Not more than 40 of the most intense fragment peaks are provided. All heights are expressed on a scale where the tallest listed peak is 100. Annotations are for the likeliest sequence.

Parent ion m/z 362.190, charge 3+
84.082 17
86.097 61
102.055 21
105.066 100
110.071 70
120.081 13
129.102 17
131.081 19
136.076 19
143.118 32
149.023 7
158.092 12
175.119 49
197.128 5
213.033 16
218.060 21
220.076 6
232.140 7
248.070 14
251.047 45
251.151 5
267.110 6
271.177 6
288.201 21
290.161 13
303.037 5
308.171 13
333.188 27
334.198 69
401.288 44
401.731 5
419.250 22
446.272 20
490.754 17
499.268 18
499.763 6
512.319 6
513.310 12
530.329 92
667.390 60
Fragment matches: 175.119 -> y1 +R | 288.201 -> y2 +L | 401.288 -> y3 +L | 530.329 -> y4 +Q(deam) | 667.390 -> y5 +H | 334.198 -> y5^2 | 419.250 -> y7^2 +GL | 499.268 -> y8^2 +C(cam) | 248.070 -> b2 +SC(cam) | 158.092 -> y1-NH3 | 271.177 -> y2-NH3 | 512.319 -> y4-H2O | 513.310 -> y4-NH3 | 490.754 -> y8-NH3^2 | 220.076 -> a2 | 218.060 -> internal C(cam)G | 251.151 -> internal LH | 267.110 -> internal HQ(deam) | 308.171 -> internal GLH | 86.097 -> immonium L/I | 110.071 -> immonium H
Best match: SC(cam)GLHQ(deam)LLR [0.99]
PTMs: carbamidomethylation on C2 and deamidation on Q6 | Calculated monoisotopic mass: 1083.5495 Da | Intensity explained: 61% | Bonds covered: 7 of 8 | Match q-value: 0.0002 | Measured neutral mass: 1083.548 Da | Order taken from the database: G3-L4

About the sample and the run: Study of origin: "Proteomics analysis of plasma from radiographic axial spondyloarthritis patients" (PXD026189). Biological source: Homo sapiens. Plasma depleted of six abundant proteins (Hu6 affinity cartridge), short SDS-PAGE migration, single band excised, trypsin digestion, label-free LC-MS/MS on Q Exactive HF. Conditions of this sample: material: depleted plasma; treatment: adalimumab; clinical group: axial spondyloarthritis, responder. Proteolysis was carried out with trypsin. The mass spectrometer was Q Exactive HF.